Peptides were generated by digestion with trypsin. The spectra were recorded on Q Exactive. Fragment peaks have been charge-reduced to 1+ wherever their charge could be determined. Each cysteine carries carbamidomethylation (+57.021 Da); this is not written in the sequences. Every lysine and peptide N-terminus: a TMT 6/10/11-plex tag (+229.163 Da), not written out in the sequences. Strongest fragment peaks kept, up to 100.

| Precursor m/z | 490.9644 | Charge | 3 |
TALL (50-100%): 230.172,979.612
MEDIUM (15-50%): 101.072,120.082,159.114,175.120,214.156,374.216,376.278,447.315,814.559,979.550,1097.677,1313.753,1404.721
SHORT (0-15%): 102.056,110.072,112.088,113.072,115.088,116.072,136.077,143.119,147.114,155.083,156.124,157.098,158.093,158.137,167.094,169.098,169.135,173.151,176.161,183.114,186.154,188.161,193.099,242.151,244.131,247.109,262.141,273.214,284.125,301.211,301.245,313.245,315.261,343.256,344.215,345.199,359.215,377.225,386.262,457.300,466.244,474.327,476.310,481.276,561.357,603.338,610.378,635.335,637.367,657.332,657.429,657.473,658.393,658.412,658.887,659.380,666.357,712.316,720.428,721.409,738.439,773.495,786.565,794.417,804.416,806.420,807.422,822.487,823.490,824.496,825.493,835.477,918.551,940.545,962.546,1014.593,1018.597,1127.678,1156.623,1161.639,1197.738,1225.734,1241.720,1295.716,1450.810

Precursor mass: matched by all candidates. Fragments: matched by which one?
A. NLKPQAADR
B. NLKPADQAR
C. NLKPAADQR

Option: B; peptide: NLKPADQAR. Matched b and y ions: 7 for A, 10 for B and 7 for C.

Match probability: 0.99
Labelled peaks:
* 230.17 = intact tag
* 175.12 = y1
* 1097.68 = b6
* 101.07 = imm Q
* 814.56 = b3
* 374.22 = y3
* 158.09 = y1-NH3
* 112.09 = imm R-NH3
* 657.33 = y6
* 1225.73 = b7
* 344.22 = b1
* 786.57 = a3
* 457.30 = b2
* 1127.68 = y8
* 1197.74 = a7
* 1014.59 = y7